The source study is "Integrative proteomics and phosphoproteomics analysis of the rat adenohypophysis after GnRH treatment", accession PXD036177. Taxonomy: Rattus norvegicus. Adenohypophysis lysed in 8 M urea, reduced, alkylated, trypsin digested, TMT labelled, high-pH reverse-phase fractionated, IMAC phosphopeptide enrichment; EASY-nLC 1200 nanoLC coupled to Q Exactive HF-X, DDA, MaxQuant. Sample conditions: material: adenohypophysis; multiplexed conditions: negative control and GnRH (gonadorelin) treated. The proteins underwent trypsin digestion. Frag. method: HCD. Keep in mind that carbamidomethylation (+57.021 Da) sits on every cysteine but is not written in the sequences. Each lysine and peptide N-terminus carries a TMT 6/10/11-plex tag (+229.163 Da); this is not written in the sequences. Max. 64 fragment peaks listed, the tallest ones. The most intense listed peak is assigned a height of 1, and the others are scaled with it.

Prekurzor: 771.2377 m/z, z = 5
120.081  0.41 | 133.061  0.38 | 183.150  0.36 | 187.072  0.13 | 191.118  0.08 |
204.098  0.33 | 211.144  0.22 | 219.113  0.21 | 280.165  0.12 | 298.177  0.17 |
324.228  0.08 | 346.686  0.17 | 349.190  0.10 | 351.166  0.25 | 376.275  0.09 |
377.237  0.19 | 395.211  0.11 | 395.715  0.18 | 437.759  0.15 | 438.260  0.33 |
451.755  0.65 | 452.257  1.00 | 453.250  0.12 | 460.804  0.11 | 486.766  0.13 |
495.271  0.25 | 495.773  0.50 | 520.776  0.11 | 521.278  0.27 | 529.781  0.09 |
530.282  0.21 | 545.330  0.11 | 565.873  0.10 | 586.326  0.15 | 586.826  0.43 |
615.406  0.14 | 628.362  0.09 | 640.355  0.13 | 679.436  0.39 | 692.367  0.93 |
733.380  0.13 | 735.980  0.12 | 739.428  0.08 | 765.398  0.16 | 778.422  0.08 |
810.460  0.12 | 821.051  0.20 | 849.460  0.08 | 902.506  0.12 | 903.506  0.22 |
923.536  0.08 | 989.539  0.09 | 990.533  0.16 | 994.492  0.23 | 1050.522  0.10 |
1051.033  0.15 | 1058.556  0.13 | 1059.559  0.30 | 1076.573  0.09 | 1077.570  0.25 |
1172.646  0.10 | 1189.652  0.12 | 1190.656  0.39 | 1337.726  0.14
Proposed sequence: SVFKPIVQIAVIENSESLDCQLLAVTHAGVR
Assignment confidence: high, 90%
Modified residues: only the fixed ones
Mass error: +3.5 ppm
Backbone bonds with an ion: 8 of 30
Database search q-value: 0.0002
Source protein: Nuclear pore complex protein Nup155 (Nup155, P37199)
Precursor neutral mass: 3851.152 Da
Ion assignments: y6 640.355; y7 739.428; y8 810.460; b4²⁺ 460.804; b6²⁺ 565.873; b7²⁺ 615.406; b8²⁺ 679.436; b9²⁺ 735.980; b3-H2O 545.330; immonium F 120.081